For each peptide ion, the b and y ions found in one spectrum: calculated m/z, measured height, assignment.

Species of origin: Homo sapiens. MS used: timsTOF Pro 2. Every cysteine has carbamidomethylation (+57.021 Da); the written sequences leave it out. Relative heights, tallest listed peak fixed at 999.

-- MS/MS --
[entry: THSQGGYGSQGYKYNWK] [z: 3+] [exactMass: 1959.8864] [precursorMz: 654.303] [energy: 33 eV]
# mz	I(rel)	assignment
239.114	830	b2
326.146	746	b3
333.192	478	y2
366.159	971	b7++
447.235	591	y3
479.743	535	y7++
530.726	689	b11++
543.772	563	y8++
568.247	366	b6
610.298	577	y4
615.799	141	y10++
697.330	999	y11++
725.841	155	y12++
731.311	197	b7
738.393	647	y5
788.332	310	b8
861.897	183	y15++
875.364	155	b9
901.457	141	y6
958.478	141	y7
1173.569	295	y9
1230.590	422	y10

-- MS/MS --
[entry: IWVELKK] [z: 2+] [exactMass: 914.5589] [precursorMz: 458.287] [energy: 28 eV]
# mz	I(rel)	assignment
275.208	474	y2
300.171	303	b2
388.292	343	y3
399.239	111	b3
528.282	626	b4
616.403	999	y5
802.482	212	y6

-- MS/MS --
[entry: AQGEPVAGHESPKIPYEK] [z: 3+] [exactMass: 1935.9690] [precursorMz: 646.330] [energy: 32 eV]
# mz	I(rel)	assignment
257.124	278	b3
386.167	500	b4
536.271	999	y4
614.322	63	y10++
642.833	291	y11++
649.356	70	y5
678.351	335	y12++
727.886	335	y13++
776.412	398	y14++
777.451	310	y6
847.406	126	b9
869.444	670	y16++
874.503	405	y7
961.535	215	y8
1090.578	177	y9
1284.658	266	y11
1355.695	76	y12

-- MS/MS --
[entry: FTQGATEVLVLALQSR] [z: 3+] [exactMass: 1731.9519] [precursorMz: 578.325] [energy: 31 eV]
# mz	I(rel)	assignment
503.294	169	y4
574.331	999	y5
687.415	948	y6
735.331	169	b7
786.483	999	y7
834.399	491	b8

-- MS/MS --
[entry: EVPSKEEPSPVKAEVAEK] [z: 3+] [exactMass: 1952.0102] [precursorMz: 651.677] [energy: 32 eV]
# mz	I(rel)	assignment
276.155	283	y2
446.261	319	y4
485.782	326	y9++
529.298	347	y10++
575.304	71	y5
577.824	517	y11++
646.341	999	y6
689.864	184	b13++
706.867	205	y13++
770.914	170	y14++
774.436	468	y7
799.383	85	b7
862.957	184	y16++
873.504	78	y8
970.557	262	y9
1080.521	85	b10
1154.642	241	y11
1179.589	78	b11
1412.727	71	y13
1540.822	92	y14

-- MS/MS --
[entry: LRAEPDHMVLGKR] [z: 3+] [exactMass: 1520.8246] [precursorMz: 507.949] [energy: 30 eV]
# mz	I(rel)	assignment
237.163	300	y4++
270.192	410	b2
286.698	174	y5++
341.230	263	b3
360.235	536	y3
410.209	494	b7++
420.747	247	y7++
470.272	431	b4
473.319	431	y4
475.729	273	b8++
526.787	752	y9++
567.325	384	b5
572.388	967	y5
682.352	999	b6
703.428	463	y6
819.411	489	b7
840.487	431	y7
950.451	252	b8
955.514	68	y8
1052.567	137	y9

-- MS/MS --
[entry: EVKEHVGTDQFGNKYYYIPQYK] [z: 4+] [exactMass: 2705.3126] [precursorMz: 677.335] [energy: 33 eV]
# mz	I(rel)	assignment
310.176	187	y2
312.161	138	b5++
390.206	481	b7++
487.753	433	y7++
535.287	999	y4
569.284	247	y8++
623.315	319	b5
635.807	259	b11++
648.372	211	y5
721.339	223	b13++
722.383	150	b6
785.386	445	b14++
792.398	217	y12++
811.435	60	y6
948.450	66	b16++
974.498	138	y7
1029.981	397	b17++
1137.562	60	y8

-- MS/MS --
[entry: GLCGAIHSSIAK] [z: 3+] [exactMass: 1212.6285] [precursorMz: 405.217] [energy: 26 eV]
# mz	I(rel)	assignment
218.150	821	y2
321.682	301	y6++
378.224	999	y7++
442.253	315	y9++
505.298	438	y5
642.357	753	y6
755.441	137	y7
826.478	150	y8

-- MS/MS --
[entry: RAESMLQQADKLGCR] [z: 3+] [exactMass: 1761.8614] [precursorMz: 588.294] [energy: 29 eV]
# mz	I(rel)	assignment
317.179	470	y5++
344.676	838	b6++
374.692	536	y6++
392.171	500	y3
444.220	566	b4
472.735	676	b8++
474.240	521	y8++
505.255	507	y4
508.253	705	b9++
538.269	573	y9++
575.261	999	b5
629.814	81	b11++
633.350	316	y5
660.332	382	y11++
688.345	521	b6
703.848	279	y12++
714.867	235	b13++
748.377	264	y6
816.403	455	b7
819.414	389	y7
944.462	279	b8
947.473	301	y8
1015.499	220	b9
1075.531	272	y9
1130.526	470	b10

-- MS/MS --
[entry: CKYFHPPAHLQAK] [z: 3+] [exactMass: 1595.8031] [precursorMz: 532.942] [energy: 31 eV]
# mz	I(rel)	assignment
289.133	418	b2
298.679	647	y5++
346.208	328	y3
382.724	614	y7++
431.251	90	y8++
452.196	663	b3
459.293	999	y4
569.766	246	b9++
596.352	82	y5
599.265	344	b4
626.308	188	b10++
667.389	221	y6
690.338	82	b11++
736.324	868	b5
764.441	663	y7
861.494	434	y8
998.553	197	y9
1138.525	524	b9

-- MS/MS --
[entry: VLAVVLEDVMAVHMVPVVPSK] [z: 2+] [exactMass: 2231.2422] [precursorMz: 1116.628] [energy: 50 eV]
# mz	I(rel)	assignment
331.198	154	y3
626.387	938	y6
856.496	999	y8
1294.701	538	y12
1376.761	707	b13
1606.870	369	b15